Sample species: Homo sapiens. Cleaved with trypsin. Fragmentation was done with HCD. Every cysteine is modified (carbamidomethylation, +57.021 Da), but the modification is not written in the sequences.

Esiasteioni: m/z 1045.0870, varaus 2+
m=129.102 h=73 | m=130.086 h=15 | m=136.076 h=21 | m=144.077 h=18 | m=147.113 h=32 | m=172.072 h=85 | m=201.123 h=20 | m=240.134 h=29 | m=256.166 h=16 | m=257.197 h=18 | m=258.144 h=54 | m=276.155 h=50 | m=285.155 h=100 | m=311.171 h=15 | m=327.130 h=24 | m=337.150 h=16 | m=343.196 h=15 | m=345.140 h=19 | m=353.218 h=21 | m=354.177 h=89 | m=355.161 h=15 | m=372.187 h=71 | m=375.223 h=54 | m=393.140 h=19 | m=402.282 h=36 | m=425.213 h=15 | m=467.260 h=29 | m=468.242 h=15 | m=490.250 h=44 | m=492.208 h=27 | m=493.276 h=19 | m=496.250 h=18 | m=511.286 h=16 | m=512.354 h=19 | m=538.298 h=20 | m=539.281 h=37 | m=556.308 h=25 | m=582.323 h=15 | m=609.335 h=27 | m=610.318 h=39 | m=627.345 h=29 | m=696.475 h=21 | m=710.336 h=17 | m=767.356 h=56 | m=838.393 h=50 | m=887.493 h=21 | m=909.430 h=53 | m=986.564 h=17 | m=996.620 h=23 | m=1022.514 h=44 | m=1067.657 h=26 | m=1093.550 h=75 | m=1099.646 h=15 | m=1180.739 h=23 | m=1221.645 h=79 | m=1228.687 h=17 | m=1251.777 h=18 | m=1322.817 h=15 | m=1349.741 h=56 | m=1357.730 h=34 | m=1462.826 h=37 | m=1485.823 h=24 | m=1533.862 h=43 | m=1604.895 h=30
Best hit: NGLSLAALKKALAAGGYDVEK, 99%
Molecular formula: C93H157N25O29
Cleavages seen: 18 of 20
Taxon: Homo sapiens
Measured neutral mass: 2088.159 Da
Marked peaks: 147.113 = y1+; 276.155 = y2+; 375.223 = y3+; 490.250 = y4+; 710.336 = y6+; 767.356 = y7+; 838.393 = y8+; 909.430 = y9+; 1022.514 = y10+; 1093.550 = y11+; 1221.645 = y12+; 1349.741 = y13+; 1462.826 = y14+; 1533.862 = y15+; 1604.895 = y16+; 172.072 = b2+; 285.155 = b3+; 372.187 = b4+; 556.308 = b6+; 627.345 = b7+; 996.620 = b10+; 1067.657 = b11+; 1180.739 = b12+; 1251.777 = b13+; 1322.817 = b14+; 129.102 = y1-H2O+; 130.086 = y1-NH3+; 258.144 = y2-H2O+; 354.177 = b4-H2O+; 355.161 = b4-NH3+; 467.260 = b5-H2O+; 468.242 = b5-NH3+; 538.298 = b6-H2O+; 539.281 = b6-NH3+; 609.335 = b7-H2O+; 610.318 = b7-NH3+; 144.077 = a2+; 201.123 = internal LS; 256.166 = internal LAA; 257.197 = internal KK; 343.196 = internal SLAA; 393.140 = internal GGYD; 136.076 = imm(Y)